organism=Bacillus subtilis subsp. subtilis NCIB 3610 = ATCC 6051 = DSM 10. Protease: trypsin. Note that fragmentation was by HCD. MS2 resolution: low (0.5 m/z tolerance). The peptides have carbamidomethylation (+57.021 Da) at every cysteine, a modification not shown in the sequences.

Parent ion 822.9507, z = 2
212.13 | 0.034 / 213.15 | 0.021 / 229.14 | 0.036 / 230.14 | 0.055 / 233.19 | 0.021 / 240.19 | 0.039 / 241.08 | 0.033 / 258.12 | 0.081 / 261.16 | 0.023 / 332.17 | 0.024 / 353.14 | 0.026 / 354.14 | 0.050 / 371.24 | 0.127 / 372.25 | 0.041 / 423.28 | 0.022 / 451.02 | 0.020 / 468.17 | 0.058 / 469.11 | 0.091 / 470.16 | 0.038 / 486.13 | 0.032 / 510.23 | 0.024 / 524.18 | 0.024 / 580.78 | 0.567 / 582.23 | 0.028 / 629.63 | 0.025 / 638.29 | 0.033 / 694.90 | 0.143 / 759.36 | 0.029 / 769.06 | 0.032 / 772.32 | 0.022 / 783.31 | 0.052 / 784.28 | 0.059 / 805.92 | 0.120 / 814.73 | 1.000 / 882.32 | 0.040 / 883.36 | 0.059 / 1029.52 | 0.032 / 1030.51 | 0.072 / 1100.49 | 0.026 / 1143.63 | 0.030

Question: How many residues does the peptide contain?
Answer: Number of residues: 13.

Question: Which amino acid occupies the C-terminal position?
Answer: Arginine, R.

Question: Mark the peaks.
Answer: 230.14 is a2; 240.19 is b2-H2O; 258.12 is b2; 371.24 is b3 or y3; 468.17 is b4-H2O; 469.11 is b4-NH3; 470.16 is b4-NH3+i; 486.13 is b4; 510.23 is y4-NH3; 580.78 is y9^2; 582.23 is b5-NH3; 694.90 is y11^2; 1029.52 is y8-NH3; 1100.49 is b9-H2O

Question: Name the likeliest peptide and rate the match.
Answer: QELDLFVCLRPVR (almost certain)

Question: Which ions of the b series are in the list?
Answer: b2 and b4.

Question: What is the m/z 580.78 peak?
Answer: The signal at m/z 580.78 is annotated y9^2: the last 9 residues (LFVCLRPVR), charge 2+.

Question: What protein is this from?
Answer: Isocitrate dehydrogenase [NADP] (icd, P39126), residues 111 to 123.